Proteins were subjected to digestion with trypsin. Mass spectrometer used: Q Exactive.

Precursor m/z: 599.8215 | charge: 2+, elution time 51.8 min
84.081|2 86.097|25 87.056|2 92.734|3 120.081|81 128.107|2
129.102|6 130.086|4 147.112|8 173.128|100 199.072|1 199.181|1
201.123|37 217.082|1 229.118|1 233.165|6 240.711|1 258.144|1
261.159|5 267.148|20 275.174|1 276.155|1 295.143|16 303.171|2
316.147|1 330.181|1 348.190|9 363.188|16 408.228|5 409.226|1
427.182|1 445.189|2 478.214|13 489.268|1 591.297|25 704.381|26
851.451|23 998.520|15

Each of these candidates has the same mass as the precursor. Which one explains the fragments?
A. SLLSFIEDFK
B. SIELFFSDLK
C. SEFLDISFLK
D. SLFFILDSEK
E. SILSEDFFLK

Answer: D (SLFFILDSEK).

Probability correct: 99%
Explained peaks:
Imm-K-NH3	84.081
Imm-L/I	86.097
Imm-F	120.081
y1-H2O+	129.102
y1-NH3+	130.086
y1+	147.112
a2+	173.128
internal SE-H2O	199.072
b2+	201.123
internal SE	217.082
internal LD	229.118
internal LF-CO	233.165
y2-H2O+	258.144
internal LF	261.159
internal FF-CO	267.148
y2+	276.155
internal FF	295.143
internal LDS	316.147
b3-H2O+	330.181
b3+	348.190
y3+	363.188
internal LFF	408.228
internal LDSE	445.189
y4+	478.214
internal FILD	489.268
y5+	591.297
y6+	704.381
y7+	851.451
y8+	998.520